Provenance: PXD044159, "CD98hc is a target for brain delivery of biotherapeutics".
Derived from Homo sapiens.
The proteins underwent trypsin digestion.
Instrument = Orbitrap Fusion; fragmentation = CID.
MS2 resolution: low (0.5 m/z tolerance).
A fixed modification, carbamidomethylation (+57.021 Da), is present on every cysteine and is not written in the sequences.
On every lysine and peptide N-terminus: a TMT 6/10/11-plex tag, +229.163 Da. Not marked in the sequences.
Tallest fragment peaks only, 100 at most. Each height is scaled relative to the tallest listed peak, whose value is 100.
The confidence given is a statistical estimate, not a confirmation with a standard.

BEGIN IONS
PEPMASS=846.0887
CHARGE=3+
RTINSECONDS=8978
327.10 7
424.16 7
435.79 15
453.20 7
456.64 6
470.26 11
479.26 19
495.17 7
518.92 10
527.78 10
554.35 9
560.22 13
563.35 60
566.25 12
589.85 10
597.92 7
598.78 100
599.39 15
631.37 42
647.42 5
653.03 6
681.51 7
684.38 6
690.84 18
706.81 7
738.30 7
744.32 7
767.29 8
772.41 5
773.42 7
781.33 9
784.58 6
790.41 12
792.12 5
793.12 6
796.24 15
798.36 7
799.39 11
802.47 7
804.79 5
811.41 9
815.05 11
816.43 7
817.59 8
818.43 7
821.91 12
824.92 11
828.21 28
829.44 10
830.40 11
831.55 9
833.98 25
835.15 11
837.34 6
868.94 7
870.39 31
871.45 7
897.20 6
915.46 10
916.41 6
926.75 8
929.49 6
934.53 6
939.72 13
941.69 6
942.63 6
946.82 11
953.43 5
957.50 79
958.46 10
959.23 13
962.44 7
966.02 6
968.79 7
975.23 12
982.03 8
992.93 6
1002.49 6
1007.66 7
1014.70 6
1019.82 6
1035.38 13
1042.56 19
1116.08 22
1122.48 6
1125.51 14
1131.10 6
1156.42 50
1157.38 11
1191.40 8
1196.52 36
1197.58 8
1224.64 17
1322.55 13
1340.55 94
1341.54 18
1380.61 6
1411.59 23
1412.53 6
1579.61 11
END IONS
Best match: SSGVAPAASPAAPSPGSSGGGGFFSSL
Match confidence: 90%
Mods: only the fixed ones | Molecular formula: C108[13C]4H171N28[15N]O38 | Matched intensity: 58% | Bonds covered: 14 of 26 | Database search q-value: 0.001 | Measured neutral mass: 2535.244 Da
Interpreted peaks:
- b8^2, 435.79
- y4, 453.20
- b4, 560.22
- b11^2, 563.35
- b12^2, 598.78
- b5, 631.37
- b13^2, 647.42
- b14^2, 690.84
- b7-H2O, 781.33
- b7, 799.39
- b17-H2O^2, 802.47
- b17^2, 811.41
- y9, 828.21
- b8, 870.39
- b8 iso1, 871.45
- y10, 915.46
- y10 iso1, 916.41
- b9, 957.50
- b9 iso1, 958.46
- y11, 1002.49
- b23^2, 1042.56
- b24^2, 1116.08
- b11, 1125.51
- y13, 1156.42
- y13 iso1, 1157.38
- b12, 1196.52
- b12 iso1, 1197.58
- y15-H2O, 1322.55
- y15, 1340.55
- y15 iso1, 1341.54
- b14, 1380.61
- y16, 1411.59
- y16 iso1, 1412.53
- y18, 1579.61